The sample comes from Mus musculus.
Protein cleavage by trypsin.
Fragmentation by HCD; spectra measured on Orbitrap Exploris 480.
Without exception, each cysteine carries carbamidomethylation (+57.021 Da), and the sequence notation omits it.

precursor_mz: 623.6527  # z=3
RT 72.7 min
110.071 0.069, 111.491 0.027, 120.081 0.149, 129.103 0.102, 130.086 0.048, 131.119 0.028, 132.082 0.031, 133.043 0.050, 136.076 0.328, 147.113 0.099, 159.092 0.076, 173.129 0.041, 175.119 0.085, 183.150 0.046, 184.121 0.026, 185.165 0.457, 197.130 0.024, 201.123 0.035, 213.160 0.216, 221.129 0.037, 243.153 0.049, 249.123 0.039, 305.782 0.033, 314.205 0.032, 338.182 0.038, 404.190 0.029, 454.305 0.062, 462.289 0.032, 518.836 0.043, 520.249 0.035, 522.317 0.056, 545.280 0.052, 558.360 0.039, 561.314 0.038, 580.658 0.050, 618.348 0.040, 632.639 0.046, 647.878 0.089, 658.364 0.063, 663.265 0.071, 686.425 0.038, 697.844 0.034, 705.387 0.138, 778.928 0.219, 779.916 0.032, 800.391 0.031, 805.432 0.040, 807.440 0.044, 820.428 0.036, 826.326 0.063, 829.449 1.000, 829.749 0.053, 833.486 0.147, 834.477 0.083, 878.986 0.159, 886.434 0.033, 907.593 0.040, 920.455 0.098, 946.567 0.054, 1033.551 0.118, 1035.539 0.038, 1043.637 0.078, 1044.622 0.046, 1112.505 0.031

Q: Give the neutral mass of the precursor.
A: Neutral mass = 3 × (m/z − 1.00728) = 1867.936 Da.

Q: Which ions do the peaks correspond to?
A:
147.113 → y1
558.360 → y5
686.425 → y6
833.486 → y7
946.567 → y8
1043.637 → y9
522.317 → y9^2
663.265 → b5
826.326 → b6
129.103 → y1-H2O
130.086 → y1-NH3
314.205 → y3-NH3
120.081 → F immonium
133.043 → C(cam) immonium
136.076 → Y immonium

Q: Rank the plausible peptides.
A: LCQTCYPLFQQVAIK
Estimated confidence: 0.99

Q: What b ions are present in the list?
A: b5 and b6.

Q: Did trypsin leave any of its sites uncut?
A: None.

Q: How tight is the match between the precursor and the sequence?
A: The deviation from the calculated m/z of 623.6514 is +2.0 ppm.